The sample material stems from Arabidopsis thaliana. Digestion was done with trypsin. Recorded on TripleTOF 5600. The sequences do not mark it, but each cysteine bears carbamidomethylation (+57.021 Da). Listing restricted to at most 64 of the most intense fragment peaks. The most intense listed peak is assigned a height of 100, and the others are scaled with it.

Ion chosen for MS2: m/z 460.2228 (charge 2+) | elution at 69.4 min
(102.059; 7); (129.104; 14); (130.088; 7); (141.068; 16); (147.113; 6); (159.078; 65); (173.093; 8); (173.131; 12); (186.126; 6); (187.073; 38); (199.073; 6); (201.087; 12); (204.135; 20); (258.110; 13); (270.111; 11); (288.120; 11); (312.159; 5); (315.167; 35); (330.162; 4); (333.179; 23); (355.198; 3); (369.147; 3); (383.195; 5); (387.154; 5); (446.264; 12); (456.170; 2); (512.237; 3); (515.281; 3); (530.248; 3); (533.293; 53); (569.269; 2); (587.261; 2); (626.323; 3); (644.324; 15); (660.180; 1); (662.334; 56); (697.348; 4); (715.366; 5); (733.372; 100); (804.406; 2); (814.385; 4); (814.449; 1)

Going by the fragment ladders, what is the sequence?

In neutral form, the 2+ precursor at m/z 460.2228 has a mass of 918.431 Da.

Reading from the C-terminal end, the y series starts at water plus a proton (19.018):
y1 147.113: +128.095 = K
y2 204.135: +57.022 = G
y3 333.179: +129.044 = E
y4 446.264: +113.085 = L/I
y5 533.293: +87.029 = S
y6 662.334: +129.041 = E
y7 733.372: +71.038 = A
y8 804.406: +71.034 = A
MH+ - last y ion: 115.03 = D

Take a proton (1.007) as the start and read the b series from the N-terminus:
b 187.073: +186.066 = perhaps W, or A + D, or E + G (order unknown)
b 258.110: +71.037 = A
b 387.154: +129.044 = E
b 587.261: +200.107 = perhaps L/I + S, or T + V (order unknown)
How far from the last b ion to MH+ minus water? 314.17 = perhaps K + W (order unknown)

Peptide matched to the spectrum: DAAESIEGK, computed mass 918.429 Da. The mass differences alone cannot distinguish L from I.

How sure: 0.99
Fragment annotation: 129.104: y1-H2O, 130.088: y1-NH3, 147.113: y1, 159.078: a2, 173.093: internal AE-CO, 186.126: y2-H2O, 187.073: b2, 201.087: internal AE, 204.135: y2, 258.110: b3, 270.111: internal AES-H2O, 288.120: internal AES, 315.167: y3-H2O, 333.179: y3, 369.147: b4-H2O, 387.154: b4, 446.264: y4, 456.170: b5-H2O, 515.281: y5-H2O, 533.293: y5, 587.261: b6, 644.324: y6-H2O, 662.334: y6, 715.366: y7-H2O, 733.372: y7, 804.406: y8